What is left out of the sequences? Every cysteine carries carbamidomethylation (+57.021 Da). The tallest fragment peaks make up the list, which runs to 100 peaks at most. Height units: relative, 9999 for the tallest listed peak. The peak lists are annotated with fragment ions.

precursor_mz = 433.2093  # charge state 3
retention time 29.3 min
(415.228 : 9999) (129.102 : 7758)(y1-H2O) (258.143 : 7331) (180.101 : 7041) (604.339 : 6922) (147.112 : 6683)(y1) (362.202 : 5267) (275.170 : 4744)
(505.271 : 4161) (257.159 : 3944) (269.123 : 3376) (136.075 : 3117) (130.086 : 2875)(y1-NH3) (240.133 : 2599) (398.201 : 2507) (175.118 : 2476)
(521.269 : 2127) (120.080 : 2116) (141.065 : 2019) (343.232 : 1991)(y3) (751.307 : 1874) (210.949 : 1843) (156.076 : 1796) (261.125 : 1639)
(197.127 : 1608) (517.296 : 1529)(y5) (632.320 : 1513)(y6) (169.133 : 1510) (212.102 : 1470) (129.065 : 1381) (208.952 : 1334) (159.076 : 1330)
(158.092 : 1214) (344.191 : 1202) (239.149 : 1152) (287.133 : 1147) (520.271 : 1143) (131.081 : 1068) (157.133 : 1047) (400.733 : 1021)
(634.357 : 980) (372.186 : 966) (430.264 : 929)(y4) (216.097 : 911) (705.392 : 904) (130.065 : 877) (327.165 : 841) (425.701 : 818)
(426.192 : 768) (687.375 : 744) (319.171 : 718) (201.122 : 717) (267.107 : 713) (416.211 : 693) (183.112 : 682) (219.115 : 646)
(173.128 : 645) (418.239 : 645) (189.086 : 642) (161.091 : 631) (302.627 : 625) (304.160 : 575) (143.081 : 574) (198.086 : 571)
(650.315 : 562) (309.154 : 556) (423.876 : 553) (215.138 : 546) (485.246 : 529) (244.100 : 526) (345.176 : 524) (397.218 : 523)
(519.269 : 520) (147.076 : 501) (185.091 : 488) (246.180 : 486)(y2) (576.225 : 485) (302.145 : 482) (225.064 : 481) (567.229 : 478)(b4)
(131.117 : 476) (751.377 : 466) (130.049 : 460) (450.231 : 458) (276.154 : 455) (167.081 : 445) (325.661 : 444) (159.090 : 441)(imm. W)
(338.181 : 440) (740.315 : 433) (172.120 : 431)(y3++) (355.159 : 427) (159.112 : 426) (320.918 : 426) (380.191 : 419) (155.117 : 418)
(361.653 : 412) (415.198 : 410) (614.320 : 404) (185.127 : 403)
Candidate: NWHEVN(+0.98)SSPVK (confidence 90%)
PTMs: deamidation on N6; Chemical formula: C57H84N16O19; Calculated mass: 1296.6099 Da; Precursor error: -2.9 ppm; Intensity explained: 17%; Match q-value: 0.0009; From protein: Myomesin 2 (Myom2, Q14BI5); Species: Mus musculus; Precursor neutral mass: 1296.606 Da; Residues whose order the peaks leave open: N1-E4

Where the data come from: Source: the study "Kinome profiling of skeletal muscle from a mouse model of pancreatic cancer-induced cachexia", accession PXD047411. The sample analysed here came from Mus musculus. The sample: strain: C57BL/6J; material: quadriceps muscle; extract: multiplexed kinase inhibitor bead enrichment. enzyme=trypsin. Acquisition: HCD on Q Exactive HF.